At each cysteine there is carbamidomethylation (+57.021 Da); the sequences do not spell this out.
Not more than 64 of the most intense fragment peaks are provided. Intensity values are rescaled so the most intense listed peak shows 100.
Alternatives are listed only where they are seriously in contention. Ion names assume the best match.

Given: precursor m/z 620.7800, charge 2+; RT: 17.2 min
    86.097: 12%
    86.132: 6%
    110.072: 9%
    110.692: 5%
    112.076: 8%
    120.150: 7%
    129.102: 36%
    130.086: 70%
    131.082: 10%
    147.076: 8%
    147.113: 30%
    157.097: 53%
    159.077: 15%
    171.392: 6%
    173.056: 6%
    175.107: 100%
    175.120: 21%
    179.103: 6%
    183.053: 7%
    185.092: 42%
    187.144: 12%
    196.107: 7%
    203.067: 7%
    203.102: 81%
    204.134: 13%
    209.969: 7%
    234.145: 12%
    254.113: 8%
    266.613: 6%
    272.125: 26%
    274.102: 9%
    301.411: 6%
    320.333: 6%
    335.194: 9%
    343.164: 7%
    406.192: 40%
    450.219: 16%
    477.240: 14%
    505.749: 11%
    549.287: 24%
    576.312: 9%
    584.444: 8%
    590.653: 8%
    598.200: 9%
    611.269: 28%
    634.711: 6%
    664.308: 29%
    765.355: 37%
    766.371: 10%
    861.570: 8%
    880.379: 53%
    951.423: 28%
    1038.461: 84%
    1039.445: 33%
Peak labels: 147.113: y1 +K, 234.145: y2 +S, 335.194: y3 +T, 450.219: y4 +D, 549.287: y5 +V, 664.308: y6 +D, 765.355: y7 +T, 880.379: y8 +D, 951.423: y9 +A, 1038.461: y10 +S, 203.102: b2 +TT, 129.102: y1-H2O, 130.086: y1-NH3, 185.092: b2-H2O, 272.125: b3-H2O, 343.164: b4-H2O, 175.107: a2, 131.082: SA-CO internal, 159.077: SA internal, 274.102: SAD internal
Suggested sequence: TTSADTDVDTSK (0.99)
PTMs: none; Chemical formula: C48H81N13O25; Calculated monoisotopic mass: 1239.5467 Da; Precursor error: -1.0 ppm; Bond coverage: 10 of 11; Source protein: Beta-adducin (ADD2, P35612); Residues: 670-681; Taxon: Homo sapiens; Precursor neutral mass: 1239.545 Da; Stretches of unproven order: none

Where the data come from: In terms of species, the sample is from Homo sapiens. Sample details: material: cord blood-derived erythroid cells; method: label-free, Q Exactive. Spectra were acquired by HCD fragmentation.